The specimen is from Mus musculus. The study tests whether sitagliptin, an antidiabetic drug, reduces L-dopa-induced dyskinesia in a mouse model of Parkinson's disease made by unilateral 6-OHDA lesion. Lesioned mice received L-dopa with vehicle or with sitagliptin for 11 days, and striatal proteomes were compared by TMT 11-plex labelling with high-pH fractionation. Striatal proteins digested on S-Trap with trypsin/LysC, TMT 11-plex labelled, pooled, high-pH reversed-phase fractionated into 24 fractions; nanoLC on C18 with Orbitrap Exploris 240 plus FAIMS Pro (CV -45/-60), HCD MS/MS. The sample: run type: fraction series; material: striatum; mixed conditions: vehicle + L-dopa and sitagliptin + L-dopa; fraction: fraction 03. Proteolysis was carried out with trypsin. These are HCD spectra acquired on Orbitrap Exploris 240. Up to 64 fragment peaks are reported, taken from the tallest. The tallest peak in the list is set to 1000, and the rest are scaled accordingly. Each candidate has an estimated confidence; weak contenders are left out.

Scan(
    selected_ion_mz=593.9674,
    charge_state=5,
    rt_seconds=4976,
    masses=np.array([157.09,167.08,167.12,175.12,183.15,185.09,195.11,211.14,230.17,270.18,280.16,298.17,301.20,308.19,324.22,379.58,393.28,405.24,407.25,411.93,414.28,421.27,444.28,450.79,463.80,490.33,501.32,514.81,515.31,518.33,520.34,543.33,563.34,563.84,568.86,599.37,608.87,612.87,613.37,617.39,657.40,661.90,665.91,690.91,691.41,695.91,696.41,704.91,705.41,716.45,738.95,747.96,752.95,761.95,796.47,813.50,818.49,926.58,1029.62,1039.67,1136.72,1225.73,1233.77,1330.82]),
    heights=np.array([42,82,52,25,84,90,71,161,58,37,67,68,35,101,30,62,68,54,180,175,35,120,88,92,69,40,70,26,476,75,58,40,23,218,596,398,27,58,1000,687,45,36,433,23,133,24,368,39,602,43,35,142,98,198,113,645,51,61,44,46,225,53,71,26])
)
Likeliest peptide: [TMT6plex]-ALEK[TMT6plex]EPVPSILPPPLIPPSK[TMT6plex]R
Assignment confidence: confident, 99%
Runners-up: none
Molecular formula: C131[13C]12H240N29[15N]3O34
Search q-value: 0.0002
Protein: Epidermal growth factor receptor substrate 15-like 1 (Eps15l1, Q60902)
Annotation:
y1	175.12
y4	716.45
y5	813.50
y5(2+)	407.25
y6	926.58
y6(2+)	463.80
y7	1039.67
y7(2+)	520.34
y8	1136.72
y8(2+)	568.86
y8(3+)	379.58
y9	1233.77
y9(2+)	617.39
y9(3+)	411.93
y10	1330.82
y10(2+)	665.91
y10(3+)	444.28
b1	301.20
b2	414.28
b3	543.33
b4(2+)	450.79
b5	1029.62
b5(2+)	515.31
b6(2+)	563.84
b7	1225.73
b7(2+)	613.37
b8(2+)	661.90
b9(2+)	705.41
b10(2+)	761.95
b11(2+)	818.49
y5-NH3	796.47
y9-NH3(2+)	608.87
y10-NH3(2+)	657.40
b9-H2O(2+)	696.41
b10-H2O(2+)	752.95
internal PS-CO	157.09
internal PS-H2O	167.08
internal PP-CO	167.12
internal LP-CO	183.15
internal PS	185.09
internal PP	195.11
internal LP	211.14
internal PSI-H2O	280.16
internal PSI	298.17
internal LPP	308.19
internal ILP	324.22
internal LPPP	405.24
internal ILPP	421.27
internal PPPLI	518.33
whole tag	230.17